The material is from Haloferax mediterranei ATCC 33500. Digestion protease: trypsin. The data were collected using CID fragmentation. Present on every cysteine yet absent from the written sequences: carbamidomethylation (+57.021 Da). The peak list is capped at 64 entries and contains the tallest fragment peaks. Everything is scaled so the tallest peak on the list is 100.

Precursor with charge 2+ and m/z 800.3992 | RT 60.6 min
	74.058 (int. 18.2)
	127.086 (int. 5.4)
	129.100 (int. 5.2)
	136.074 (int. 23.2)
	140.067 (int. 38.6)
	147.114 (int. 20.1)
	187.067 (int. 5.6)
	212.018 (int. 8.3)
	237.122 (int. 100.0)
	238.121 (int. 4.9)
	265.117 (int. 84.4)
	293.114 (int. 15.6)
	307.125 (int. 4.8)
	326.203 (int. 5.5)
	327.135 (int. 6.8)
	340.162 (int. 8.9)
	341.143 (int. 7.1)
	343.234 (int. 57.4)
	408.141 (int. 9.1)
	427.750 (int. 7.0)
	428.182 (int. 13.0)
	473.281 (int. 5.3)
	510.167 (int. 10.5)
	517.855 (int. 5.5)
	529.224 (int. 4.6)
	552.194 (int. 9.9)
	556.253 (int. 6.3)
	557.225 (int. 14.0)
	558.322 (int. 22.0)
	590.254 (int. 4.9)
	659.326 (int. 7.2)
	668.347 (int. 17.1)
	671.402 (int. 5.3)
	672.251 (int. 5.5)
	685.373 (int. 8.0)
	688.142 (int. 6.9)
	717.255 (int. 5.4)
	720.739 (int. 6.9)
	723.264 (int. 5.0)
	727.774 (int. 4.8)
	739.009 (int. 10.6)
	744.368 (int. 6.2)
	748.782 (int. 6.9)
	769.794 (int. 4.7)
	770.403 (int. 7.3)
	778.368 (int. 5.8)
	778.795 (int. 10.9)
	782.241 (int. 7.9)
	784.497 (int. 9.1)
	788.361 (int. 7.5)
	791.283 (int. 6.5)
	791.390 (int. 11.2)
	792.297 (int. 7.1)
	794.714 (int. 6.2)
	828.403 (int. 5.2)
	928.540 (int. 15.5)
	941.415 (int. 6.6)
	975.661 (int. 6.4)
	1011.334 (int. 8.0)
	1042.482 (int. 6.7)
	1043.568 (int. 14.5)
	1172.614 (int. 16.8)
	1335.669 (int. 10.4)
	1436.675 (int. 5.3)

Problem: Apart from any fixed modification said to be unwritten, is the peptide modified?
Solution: None.

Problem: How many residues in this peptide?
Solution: 15 residues long.

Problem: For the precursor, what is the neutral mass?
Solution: With 1.00728 as the proton mass, (m/z − 1.00728) × 2 = 1598.784 Da.

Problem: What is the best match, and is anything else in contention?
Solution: {"TYYEDGSLLGGTPVK": "confident, 99%"}

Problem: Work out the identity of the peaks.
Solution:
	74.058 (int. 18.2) [unassigned]
	127.086 (int. 5.4) [unassigned]
	129.100 (int. 5.2) [unassigned]
	136.074 (int. 23.2) [Imm-Y]
	140.067 (int. 38.6) [unassigned]
	147.114 (int. 20.1) [y1]
	187.067 (int. 5.6) [unassigned]
	212.018 (int. 8.3) [unassigned]
	237.122 (int. 100.0) [a2]
	238.121 (int. 4.9) [unassigned]
	265.117 (int. 84.4) [b2]
	293.114 (int. 15.6) [internal YE]
	307.125 (int. 4.8) [unassigned]
	326.203 (int. 5.5) [y3-17]
	327.135 (int. 6.8) [internal YY]
	340.162 (int. 8.9) [unassigned]
	341.143 (int. 7.1) [unassigned]
	343.234 (int. 57.4) [y3]
	408.141 (int. 9.1) [internal YED]
	427.750 (int. 7.0) [y9-17^2]
	428.182 (int. 13.0) [b3]
	473.281 (int. 5.3) [unassigned]
	510.167 (int. 10.5) [unassigned]
	517.855 (int. 5.5) [unassigned]
	529.224 (int. 4.6) [unassigned]
	552.194 (int. 9.9) [unassigned]
	556.253 (int. 6.3) [unassigned]
	557.225 (int. 14.0) [b4]
	558.322 (int. 22.0) [y6]
	590.254 (int. 4.9) [unassigned]
	659.326 (int. 7.2) [y13-18^2]
	668.347 (int. 17.1) [y13^2]
	671.402 (int. 5.3) [y7]
	672.251 (int. 5.5) [b5]
	685.373 (int. 8.0) [unassigned]
	688.142 (int. 6.9) [unassigned]
	717.255 (int. 5.4) [unassigned]
	720.739 (int. 6.9) [unassigned]
	723.264 (int. 5.0) [unassigned]
	727.774 (int. 4.8) [unassigned]
	739.009 (int. 10.6) [unassigned]
	744.368 (int. 6.2) [unassigned]
	748.782 (int. 6.9) [unassigned]
	769.794 (int. 4.7) [unassigned]
	770.403 (int. 7.3) [unassigned]
	778.368 (int. 5.8) [unassigned]
	778.795 (int. 10.9) [unassigned]
	782.241 (int. 7.9) [unassigned]
	784.497 (int. 9.1) [y8]
	788.361 (int. 7.5) [unassigned]
	791.283 (int. 6.5) [unassigned]
	791.390 (int. 11.2) [precursor-18^2]
	792.297 (int. 7.1) [unassigned]
	794.714 (int. 6.2) [unassigned]
	828.403 (int. 5.2) [unassigned]
	928.540 (int. 15.5) [y10]
	941.415 (int. 6.6) [unassigned]
	975.661 (int. 6.4) [unassigned]
	1011.334 (int. 8.0) [unassigned]
	1042.482 (int. 6.7) [b9]
	1043.568 (int. 14.5) [y11]
	1172.614 (int. 16.8) [y12]
	1335.669 (int. 10.4) [y13]
	1436.675 (int. 5.3) [unassigned]

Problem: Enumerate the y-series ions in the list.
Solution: y1, y3, y6, y7, y8, y10, y11, y12 and y13.

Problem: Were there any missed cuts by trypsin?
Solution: No.

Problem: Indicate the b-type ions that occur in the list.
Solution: b2, b3, b4, b5 and b9.

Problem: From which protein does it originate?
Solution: ABC transporter ATP-binding protein (dppF1, I3R0P2), residues 32 to 46; number of other genes with the same peptide: 1.